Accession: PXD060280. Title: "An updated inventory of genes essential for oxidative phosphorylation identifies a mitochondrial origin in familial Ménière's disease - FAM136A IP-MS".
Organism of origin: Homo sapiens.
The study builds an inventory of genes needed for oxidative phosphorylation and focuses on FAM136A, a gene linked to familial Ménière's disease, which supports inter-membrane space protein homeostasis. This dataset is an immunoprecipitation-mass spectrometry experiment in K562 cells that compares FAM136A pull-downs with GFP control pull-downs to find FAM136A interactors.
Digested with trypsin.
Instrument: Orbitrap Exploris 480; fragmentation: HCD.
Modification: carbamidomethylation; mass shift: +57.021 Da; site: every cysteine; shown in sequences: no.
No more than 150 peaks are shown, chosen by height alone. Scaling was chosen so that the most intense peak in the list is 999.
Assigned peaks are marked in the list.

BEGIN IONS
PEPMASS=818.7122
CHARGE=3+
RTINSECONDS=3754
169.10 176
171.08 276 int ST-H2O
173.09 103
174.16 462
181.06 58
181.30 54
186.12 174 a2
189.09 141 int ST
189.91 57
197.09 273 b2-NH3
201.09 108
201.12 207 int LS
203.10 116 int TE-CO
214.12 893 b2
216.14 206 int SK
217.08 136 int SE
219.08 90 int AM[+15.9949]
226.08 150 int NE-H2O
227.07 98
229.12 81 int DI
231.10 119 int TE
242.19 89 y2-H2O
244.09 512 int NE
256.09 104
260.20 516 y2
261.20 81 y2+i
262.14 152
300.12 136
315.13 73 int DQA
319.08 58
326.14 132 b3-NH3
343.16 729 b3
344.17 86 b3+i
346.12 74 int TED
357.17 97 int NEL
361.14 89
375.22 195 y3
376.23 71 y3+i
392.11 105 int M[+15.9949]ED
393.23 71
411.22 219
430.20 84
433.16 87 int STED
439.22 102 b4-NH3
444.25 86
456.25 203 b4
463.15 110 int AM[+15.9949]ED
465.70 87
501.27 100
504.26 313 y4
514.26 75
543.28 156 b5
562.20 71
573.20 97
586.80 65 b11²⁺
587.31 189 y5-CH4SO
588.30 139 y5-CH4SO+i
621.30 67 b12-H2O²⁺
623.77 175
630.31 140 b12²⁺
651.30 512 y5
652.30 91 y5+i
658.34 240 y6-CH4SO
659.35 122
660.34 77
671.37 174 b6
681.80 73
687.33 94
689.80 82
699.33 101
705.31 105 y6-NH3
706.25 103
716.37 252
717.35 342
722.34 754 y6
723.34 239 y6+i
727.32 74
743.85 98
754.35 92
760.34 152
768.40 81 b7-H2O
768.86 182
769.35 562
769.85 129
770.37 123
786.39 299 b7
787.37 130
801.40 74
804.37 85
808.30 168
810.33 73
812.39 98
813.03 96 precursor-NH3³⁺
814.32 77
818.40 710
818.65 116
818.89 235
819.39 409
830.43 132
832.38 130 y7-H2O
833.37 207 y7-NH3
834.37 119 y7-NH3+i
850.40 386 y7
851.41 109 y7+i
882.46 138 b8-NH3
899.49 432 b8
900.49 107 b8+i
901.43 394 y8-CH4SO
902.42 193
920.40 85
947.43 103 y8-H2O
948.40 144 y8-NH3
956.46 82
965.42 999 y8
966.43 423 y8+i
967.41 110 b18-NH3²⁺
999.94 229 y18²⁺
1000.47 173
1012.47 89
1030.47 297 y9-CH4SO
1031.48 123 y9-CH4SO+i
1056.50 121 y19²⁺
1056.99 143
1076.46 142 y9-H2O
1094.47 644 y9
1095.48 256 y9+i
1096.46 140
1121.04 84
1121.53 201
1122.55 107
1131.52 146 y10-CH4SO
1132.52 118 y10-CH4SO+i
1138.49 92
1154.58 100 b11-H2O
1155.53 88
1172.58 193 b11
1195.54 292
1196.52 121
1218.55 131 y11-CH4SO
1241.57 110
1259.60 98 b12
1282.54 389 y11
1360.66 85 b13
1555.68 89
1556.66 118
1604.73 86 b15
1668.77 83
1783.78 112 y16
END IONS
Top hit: VNELSKDIGSESTEDQAM[+15.9949]EDIK
Certainty: 0.99
Not ruled out: none close
Mods: oxidation on M18 | Theoretical neutral mass: 2453.1115 Da | Precursor mass error: +1.3 ppm | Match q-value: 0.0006 | Protein match: Alpha-S1-casein (CSN1S1, P02662) | Protein positions: 52-73 | Organism: Bos taurus | Observed mass: 2453.115 Da | Stretches of unproven order: V1-N2, G9-E11, I21-K22